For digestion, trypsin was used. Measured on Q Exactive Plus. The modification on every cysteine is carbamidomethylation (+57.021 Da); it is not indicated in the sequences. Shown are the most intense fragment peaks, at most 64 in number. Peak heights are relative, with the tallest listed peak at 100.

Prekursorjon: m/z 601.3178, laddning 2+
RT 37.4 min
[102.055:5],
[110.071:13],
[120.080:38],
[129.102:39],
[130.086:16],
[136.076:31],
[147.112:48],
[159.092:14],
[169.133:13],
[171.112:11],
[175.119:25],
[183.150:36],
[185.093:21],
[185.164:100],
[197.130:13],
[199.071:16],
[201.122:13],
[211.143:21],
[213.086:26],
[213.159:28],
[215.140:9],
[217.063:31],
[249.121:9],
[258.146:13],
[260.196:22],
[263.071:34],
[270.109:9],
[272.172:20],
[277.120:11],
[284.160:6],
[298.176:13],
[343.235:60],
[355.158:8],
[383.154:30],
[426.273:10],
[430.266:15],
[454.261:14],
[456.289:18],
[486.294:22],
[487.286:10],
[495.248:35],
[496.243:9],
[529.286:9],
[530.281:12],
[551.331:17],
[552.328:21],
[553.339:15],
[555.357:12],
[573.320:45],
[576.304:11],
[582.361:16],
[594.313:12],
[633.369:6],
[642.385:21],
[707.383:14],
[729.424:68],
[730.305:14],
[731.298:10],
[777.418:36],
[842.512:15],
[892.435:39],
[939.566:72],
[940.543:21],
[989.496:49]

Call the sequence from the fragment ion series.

The precursor at m/z 601.3178, charge 2+, has a neutral mass of 1200.621 Da.

Reading the y ions from the C-terminus, with water plus a proton (19.018) as the start:
y1 175.119: +156.101 = R
y2 272.172: +97.053 = P
y4 456.289: +184.117 = a gap that could be A + L/I
y5 555.357: +99.068 = V
y6 642.385: +87.028 = S
y7 729.424: +87.039 = S
y8 842.512: +113.088 = L/I
y9 939.566: +97.054 = P
Delta mass, final y ion to intact peptide (MH+): 262.06 = a gap that could be D + M(+15.99), or M + M

What the steps support is {262.06}PLSSV{184.117}PR; they leave the rest open. Mass does not tell L from I, so L stands for either.

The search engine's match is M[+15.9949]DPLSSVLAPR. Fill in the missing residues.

262.06 = M[+15.9949]D (calculated 262.062)
184.117 = LA (calculated 184.121)
The whole peptide comes to 1200.617 Da, against 1200.621 measured.

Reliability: firm, 99%
Peak labels: 175.12: y1 | 272.17: y2 | 456.29: y4 | 555.36: y5 | 642.39: y6 | 729.42: y7 | 842.51: y8 | 939.57: y9 | 263.07: b2 | 199.07: b2-CH4SO | 496.24: b5-CH4SO